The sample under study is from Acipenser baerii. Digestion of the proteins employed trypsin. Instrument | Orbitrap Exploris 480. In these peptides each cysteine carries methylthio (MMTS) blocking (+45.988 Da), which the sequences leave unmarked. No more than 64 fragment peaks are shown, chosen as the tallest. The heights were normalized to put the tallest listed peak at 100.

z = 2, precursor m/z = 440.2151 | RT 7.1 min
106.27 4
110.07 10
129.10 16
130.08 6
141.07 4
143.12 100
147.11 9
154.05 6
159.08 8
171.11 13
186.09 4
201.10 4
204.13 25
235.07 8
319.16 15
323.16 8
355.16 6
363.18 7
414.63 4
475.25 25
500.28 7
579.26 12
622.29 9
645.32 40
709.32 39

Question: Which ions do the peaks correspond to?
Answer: 147.11: y1, 204.13: y2, 319.16: y3, 475.25: y5, 622.29: y6, 709.32: y7, 355.16: y7^2+, 171.11: b2, 129.10: y1-H2O, 645.32: y7-CH4SO, 323.16: y7-CH4SO^2+, 143.12: a2, 235.07: internal SM(ox)

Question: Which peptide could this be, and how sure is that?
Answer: GISM(ox)GVDGK, probability 99%

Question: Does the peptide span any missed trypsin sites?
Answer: No site was missed.

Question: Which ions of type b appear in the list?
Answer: b2.

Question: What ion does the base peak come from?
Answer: What appears at m/z 143.12 is a2, namely the first 2 residues (GI), charge 1+, minus CO.

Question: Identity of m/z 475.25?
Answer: What appears at m/z 475.25 is y5, namely the last 5 residues (GVDGK), charge 1+.